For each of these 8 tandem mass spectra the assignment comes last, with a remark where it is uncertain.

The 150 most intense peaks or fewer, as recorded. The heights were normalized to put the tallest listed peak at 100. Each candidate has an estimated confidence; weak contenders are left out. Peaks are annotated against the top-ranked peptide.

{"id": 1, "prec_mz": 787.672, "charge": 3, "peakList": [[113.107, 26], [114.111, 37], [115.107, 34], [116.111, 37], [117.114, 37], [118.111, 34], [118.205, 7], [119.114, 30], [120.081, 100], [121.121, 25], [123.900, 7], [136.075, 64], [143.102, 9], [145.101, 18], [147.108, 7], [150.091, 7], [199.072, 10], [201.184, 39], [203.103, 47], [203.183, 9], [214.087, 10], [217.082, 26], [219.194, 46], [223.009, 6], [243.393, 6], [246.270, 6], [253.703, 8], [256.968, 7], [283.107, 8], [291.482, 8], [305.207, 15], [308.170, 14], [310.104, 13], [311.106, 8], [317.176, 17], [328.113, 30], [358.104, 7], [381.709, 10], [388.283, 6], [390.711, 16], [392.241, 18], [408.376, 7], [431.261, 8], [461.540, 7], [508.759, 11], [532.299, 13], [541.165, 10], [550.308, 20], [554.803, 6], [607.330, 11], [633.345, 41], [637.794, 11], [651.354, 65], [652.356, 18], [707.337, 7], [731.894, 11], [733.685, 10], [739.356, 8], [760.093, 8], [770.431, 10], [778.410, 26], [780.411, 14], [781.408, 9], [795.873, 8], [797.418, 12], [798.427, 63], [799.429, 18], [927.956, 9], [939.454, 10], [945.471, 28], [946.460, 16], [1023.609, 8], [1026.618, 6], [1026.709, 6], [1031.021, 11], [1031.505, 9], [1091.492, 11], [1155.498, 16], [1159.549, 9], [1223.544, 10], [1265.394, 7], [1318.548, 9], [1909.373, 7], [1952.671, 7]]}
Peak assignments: 392.241 = b1 | 550.308 = b3 | 651.354 = b4 | 798.427 = b5 | 1223.544 = b8 | 217.082 = y2-H3PO4 | 778.410 = y4-H3PO4 | 1155.498 = y7-H3PO4 | 532.299 = b3-H2O | 633.345 = b4-H2O | 780.411 = b5-H2O | 1159.549 = b8-CH4SO | 770.431 = a5 | 136.075 = Y immonium | 305.207 = cleaved tag | 113.107 = reporter | 114.111 = reporter | 115.107 = reporter | 116.111 = reporter | 117.114 = reporter | 118.111 = reporter | 119.114 = reporter | 121.121 = reporter | 652.356 = b4+i | 781.408 = b5-H2O+i | 799.429 = b5+i
Call: (itraq8)-SGTTFM(ox)YDDM(ox)K(itraq8)ES(ph)E (prob. 99%)

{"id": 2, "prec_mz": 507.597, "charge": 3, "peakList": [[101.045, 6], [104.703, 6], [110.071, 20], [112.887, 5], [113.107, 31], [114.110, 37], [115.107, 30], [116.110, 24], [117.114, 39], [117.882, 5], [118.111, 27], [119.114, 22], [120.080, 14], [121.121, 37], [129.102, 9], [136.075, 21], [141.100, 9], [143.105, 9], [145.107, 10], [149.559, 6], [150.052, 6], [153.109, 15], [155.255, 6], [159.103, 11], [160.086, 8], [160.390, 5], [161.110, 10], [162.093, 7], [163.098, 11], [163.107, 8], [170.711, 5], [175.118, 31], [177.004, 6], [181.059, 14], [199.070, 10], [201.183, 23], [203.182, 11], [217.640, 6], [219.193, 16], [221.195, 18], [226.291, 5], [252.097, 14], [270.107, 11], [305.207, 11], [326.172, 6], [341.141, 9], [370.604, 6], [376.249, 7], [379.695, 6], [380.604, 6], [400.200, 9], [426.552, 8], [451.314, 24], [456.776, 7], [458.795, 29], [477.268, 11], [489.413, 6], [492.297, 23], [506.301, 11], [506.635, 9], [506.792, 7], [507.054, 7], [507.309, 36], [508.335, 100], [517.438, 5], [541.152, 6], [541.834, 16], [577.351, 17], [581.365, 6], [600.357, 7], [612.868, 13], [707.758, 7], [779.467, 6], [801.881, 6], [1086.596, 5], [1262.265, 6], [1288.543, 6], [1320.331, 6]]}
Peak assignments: 451.314 = y1 | 456.776 = y5^2 | 492.297 = y6^2 | 541.834 = y7^2 | 577.351 = y8^2 | 612.868 = y9^2 | 199.070 = b2-H3PO4 | 270.107 = b3-H3PO4 | 341.141 = b4-H3PO4 | 113.107 = reporter | 114.110 = reporter | 115.107 = reporter | 116.110 = reporter | 117.114 = reporter | 118.111 = reporter | 119.114 = reporter | 121.121 = reporter
Call: (ac)-SS(ph)AAVAGTFRK(itraq8) (prob. 55%) / (ac)-S(ph)SAAVAGTFRK(itraq8) (prob. 45%)
These differ only in where the modification sits.

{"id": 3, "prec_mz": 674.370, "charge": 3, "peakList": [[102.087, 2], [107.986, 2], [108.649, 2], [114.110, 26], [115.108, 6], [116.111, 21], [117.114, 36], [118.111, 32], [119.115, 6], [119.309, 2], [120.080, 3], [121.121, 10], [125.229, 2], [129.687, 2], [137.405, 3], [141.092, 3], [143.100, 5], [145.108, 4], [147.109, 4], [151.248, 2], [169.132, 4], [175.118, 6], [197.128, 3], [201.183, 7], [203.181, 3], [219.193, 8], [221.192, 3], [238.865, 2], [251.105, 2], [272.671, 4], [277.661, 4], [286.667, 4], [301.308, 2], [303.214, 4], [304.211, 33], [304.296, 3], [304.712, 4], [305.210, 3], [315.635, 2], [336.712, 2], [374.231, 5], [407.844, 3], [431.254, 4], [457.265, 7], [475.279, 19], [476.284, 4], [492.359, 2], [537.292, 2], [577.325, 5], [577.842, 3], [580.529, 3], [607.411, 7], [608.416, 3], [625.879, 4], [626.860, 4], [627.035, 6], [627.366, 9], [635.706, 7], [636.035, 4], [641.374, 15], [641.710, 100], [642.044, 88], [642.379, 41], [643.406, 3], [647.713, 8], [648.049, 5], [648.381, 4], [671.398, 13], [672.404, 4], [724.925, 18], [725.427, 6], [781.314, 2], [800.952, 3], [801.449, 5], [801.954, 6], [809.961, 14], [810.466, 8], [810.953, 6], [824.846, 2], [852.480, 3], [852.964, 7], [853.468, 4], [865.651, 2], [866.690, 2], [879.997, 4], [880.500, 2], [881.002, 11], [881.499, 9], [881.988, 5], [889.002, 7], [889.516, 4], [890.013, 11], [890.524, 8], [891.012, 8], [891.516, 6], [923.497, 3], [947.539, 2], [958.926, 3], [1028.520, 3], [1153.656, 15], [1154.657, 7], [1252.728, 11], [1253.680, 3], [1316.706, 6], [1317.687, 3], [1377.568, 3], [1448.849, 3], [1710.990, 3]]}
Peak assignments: 175.118 = y1 | 607.411 = y2 | 304.211 = y2^2 | 1153.656 = y8 | 577.325 = y8^2 | 1252.728 = y9 | 626.860 = y9^2 | 1448.849 = y11 | 724.925 = y11^2 | 852.480 = y4-NH3 | 475.279 = b2-H3PO4 | 671.398 = b4-H3PO4 | 1316.706 = b11-H3PO4 | 641.710 = precursor-H3PO4^3 | 169.132 = internal-PV-CO | 197.128 = internal-PV | 305.210 = cleaved tag | 114.110 = reporter | 115.108 = reporter | 116.111 = reporter | 117.114 = reporter | 118.111 = reporter | 119.115 = reporter | 121.121 = reporter | 304.712 = y2^2+i | 476.284 = b2-H3PO4+i | 608.416 = y2+i | 642.044 = precursor-H3PO4^3+i | 642.379 = precursor-H3PO4^3+2i | 672.404 = b4-H3PO4+i | 725.427 = y11^2+i | 1154.657 = y8+i
Call: (itraq8)-S(ph)TPVVGGGLFDK(itraq8)R (prob. 45%) / (itraq8)-ST(ph)PVVGGGLFDK(itraq8)R (prob. 45%)
These differ only in where the modification sits.

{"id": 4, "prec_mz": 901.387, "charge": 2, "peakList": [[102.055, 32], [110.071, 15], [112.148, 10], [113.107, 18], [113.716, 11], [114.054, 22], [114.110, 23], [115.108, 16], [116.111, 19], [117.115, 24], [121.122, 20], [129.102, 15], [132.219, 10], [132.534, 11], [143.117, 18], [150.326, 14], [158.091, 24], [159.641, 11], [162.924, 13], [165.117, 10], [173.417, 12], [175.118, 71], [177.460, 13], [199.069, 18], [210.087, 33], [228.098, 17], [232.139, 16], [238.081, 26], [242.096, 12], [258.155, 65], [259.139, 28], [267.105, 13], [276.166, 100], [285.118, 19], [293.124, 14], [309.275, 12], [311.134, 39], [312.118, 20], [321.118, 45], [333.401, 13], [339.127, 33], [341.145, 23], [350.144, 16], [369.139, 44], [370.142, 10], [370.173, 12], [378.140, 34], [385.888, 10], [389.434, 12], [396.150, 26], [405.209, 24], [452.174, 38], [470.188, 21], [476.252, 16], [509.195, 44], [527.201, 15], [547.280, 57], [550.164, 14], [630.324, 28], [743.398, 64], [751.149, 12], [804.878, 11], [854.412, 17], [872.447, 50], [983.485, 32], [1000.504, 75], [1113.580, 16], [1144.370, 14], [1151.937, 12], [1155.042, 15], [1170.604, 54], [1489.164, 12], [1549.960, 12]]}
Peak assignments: 175.118 = y1 | 276.166 = y2 | 405.209 = y3 | 476.252 = y4 | 547.280 = y5 | 158.091 = y1-NH3 | 258.155 = y2-H2O | 259.139 = y2-NH3 | 743.398 = y7-CH4SO | 872.447 = y8-CH4SO | 1000.504 = y9-CH4SO | 1113.580 = y10-CH4SO | 1170.604 = y11-CH4SO | 312.118 = b3-H3PO4 | 369.139 = b4-H3PO4 | 470.188 = b5-H3PO4 | 550.164 = b5-H2O | 527.201 = b6-H3PO4 | 102.055 = E immonium | 113.107 = reporter | 114.110 = reporter | 115.108 = reporter | 116.111 = reporter | 117.115 = reporter | 121.122 = reporter | 370.142 = b4-H3PO4+i
Call: (ac)-AES(ph)GTGIQELM(ox)AAETR (prob. 85%) / (ac)-AESGT(ph)GIQELM(ox)AAETR (prob. 10%)
These differ only in where the modification sits.

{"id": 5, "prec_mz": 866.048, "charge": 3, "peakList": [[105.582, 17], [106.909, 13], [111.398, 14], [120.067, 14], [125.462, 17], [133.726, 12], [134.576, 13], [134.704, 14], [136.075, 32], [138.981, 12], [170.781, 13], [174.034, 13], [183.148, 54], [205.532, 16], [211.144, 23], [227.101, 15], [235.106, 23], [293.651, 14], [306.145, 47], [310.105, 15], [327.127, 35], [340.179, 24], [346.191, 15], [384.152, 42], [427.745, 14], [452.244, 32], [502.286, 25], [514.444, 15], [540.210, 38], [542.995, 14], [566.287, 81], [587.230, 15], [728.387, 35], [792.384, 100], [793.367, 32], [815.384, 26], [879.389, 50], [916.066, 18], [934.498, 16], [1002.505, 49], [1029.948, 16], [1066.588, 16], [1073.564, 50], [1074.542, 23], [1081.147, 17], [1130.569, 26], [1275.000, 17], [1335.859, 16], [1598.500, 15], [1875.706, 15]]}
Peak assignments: 452.244 = b1 | 566.287 = b2 | 792.384 = b4 | 1002.505 = b6 | 1073.564 = b7 | 1130.569 = b8 | 235.106 = y2-H3PO4 | 306.145 = y3-H3PO4 | 540.210 = y5-H3PO4 | 879.389 = y8-H3PO4 | 502.286 = b2-CH4SO | 728.387 = b4-CH4SO | 183.148 = internal-PI-CO | 211.144 = internal-PI | 227.101 = internal-PE | 327.127 = internal-PND | 136.075 = Y immonium
Call: (itraq8)-M(ox)NPEPIAGPNDYPLESM(ox)AS(ph)F (prob. 95%) / (itraq8)-M(ox)NPEPIAGPNDYPLES(ph)M(ox)ASF (prob. 5%)
These differ only in where the modification sits.

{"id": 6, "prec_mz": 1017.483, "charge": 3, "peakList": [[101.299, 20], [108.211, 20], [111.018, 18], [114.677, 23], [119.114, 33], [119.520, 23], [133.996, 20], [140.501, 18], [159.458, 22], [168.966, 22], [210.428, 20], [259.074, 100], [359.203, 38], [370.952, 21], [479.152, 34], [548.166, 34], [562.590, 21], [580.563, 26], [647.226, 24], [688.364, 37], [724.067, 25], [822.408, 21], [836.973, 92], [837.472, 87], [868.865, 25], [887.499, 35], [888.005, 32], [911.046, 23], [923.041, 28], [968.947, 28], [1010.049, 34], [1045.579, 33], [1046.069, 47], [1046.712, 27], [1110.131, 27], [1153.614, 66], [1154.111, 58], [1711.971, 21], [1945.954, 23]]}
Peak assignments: 359.203 = y3 | 688.364 = y6 | 836.973 = y12^2 | 887.499 = y13^2 | 923.041 = y14^2 | 1010.049 = y16^2 | 1045.579 = y17^2 | 1153.614 = y19^2 | 479.152 = b4 | 259.074 = b2-H2O | 548.166 = b5-H3PO4 | 647.226 = b6-H3PO4 | 119.114 = reporter | 837.472 = y12^2+i | 888.005 = y13^2+i | 1154.111 = y19^2+i
Call: (ac)-SM(ox)SDS(ph)VSEASSATPLQVK(itraq8)DESISPR (prob. 50%) / (ac)-S(ph)M(ox)SDSVSEASSATPLQVK(itraq8)DESISPR (prob. 25%) / (ac)-SM(ox)S(ph)DSVSEASSATPLQVK(itraq8)DESISPR (prob. 15%)
These differ only in where the modification sits.

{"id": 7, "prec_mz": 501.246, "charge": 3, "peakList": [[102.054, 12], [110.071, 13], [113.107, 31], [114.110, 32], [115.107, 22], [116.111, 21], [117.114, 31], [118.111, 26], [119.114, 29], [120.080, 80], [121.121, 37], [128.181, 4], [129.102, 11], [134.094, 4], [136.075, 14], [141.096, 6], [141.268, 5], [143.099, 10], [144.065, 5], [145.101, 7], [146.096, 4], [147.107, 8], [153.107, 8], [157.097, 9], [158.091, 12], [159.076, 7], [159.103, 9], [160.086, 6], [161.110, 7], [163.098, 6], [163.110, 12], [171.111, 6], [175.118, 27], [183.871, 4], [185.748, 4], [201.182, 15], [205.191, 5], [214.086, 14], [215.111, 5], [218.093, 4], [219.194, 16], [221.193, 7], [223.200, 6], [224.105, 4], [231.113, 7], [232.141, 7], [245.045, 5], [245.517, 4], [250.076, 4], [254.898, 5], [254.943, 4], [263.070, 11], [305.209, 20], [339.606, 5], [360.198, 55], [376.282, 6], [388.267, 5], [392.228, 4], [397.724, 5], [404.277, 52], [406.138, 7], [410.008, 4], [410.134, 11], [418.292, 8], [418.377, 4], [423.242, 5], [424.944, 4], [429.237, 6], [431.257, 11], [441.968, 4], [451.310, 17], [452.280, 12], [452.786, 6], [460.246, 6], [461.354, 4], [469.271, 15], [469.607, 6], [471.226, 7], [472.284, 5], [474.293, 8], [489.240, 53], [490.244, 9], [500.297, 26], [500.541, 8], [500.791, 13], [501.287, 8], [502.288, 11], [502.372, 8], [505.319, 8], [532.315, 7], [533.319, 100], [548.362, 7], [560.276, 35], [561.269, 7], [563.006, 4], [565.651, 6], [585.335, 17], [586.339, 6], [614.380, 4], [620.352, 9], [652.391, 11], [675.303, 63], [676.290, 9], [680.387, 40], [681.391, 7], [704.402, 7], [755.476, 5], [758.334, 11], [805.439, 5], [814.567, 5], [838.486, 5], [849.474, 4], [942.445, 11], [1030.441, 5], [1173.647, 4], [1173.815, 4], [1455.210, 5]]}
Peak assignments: 175.118 = y1 | 232.141 = y2 | 360.198 = y4 | 489.240 = y5 | 560.276 = y6 | 675.303 = y7 | 404.277 = b1 | 533.319 = b2 | 680.387 = b3 | 942.445 = b5 | 158.091 = y1-NH3 | 215.111 = y2-NH3 | 471.226 = y5-H2O | 758.334 = y8-CH4SO | 376.282 = a1 | 505.319 = a2 | 652.391 = a3 | 263.070 = internal-M(ox)D | 410.134 = internal-FM(ox)D | 102.054 = E immonium | 305.209 = cleaved tag | 113.107 = reporter | 114.110 = reporter | 115.107 = reporter | 116.111 = reporter | 117.114 = reporter | 118.111 = reporter | 119.114 = reporter | 121.121 = reporter | 490.244 = y5+i | 681.391 = b3+i
Call: (itraq8)-VEFM(ox)DAEGAGR (prob. 99%)

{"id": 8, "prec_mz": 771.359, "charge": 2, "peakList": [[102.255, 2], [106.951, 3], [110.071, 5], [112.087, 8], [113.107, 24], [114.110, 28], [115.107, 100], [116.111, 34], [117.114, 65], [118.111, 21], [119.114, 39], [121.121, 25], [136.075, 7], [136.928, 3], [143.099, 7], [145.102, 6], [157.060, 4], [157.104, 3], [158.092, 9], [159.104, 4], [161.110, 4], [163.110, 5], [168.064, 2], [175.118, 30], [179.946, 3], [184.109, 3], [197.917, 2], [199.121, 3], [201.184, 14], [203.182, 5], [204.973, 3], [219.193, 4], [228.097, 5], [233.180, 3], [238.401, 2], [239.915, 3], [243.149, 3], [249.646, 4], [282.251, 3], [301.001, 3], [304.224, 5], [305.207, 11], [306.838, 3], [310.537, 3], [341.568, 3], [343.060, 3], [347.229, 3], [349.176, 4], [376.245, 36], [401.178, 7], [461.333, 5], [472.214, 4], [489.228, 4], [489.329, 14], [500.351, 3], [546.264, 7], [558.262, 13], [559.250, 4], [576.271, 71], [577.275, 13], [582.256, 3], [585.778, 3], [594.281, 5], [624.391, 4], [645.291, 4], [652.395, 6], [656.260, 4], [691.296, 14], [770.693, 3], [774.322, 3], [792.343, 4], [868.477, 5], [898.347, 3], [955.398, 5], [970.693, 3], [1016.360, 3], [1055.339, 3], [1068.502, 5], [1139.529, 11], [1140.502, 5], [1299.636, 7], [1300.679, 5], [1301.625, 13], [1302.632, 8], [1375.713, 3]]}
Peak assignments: 175.118 = y1 | 349.176 = y3 | 376.245 = b1 | 489.329 = b2 | 652.395 = b3 | 868.477 = b5 | 158.092 = y1-NH3 | 576.271 = y6-H3PO4 | 691.296 = y7-H3PO4 | 792.343 = y8-H3PO4 | 955.398 = y9-H3PO4 | 1068.502 = y10-H3PO4 | 461.333 = a2 | 624.391 = a3 | 112.087 = R-NH3 immonium | 136.075 = Y immonium | 113.107 = reporter | 114.110 = reporter | 115.107 = reporter | 116.111 = reporter | 117.114 = reporter | 118.111 = reporter | 119.114 = reporter | 121.121 = reporter | 577.275 = y6-H3PO4+i
Call: (itraq8)-ALYTDSAS(ph)SSR (prob. 45%) / (itraq8)-ALYTDS(ph)ASSSR (prob. 40%) / (itraq8)-ALYTDSASSS(ph)R (prob. 10%)
These differ only in where the modification sits.

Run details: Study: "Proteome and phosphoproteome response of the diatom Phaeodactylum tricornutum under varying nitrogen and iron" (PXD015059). The biological source of the sample is Phaeodactylum tricornutum. The diatom Phaeodactylum tricornutum was grown under varying iron levels over a diel cycle, or under short-term nitrogen changes with different nitrogen sources. The proteome and phosphoproteome were profiled with iTRAQ labelling to find phosphorylation changes tied to nutrient status. The proteins had been digested by trypsin. Mass spectrometer used: LTQ Orbitrap Velos.